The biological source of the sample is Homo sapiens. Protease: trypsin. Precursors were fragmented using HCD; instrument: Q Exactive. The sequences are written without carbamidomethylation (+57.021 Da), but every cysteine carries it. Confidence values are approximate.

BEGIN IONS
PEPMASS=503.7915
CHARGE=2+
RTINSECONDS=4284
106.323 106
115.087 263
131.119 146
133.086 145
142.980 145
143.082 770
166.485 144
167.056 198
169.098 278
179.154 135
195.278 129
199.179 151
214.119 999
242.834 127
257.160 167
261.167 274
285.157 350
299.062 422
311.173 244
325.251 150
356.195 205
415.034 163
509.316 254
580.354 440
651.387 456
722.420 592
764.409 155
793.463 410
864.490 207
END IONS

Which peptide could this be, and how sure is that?
AAAAAAAAAVSR[Label:13C(6)] [0.99]

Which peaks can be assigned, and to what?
{"b3": 214.12, "b2": 143.08, "y8": 722.42, "y7": 651.39, "y6": 580.35, "y9": 793.46, "b4": 285.16, "a2": 115.09, "y5": 509.32, "y10": 864.49, "b5": 356.20, "a4": 257.16}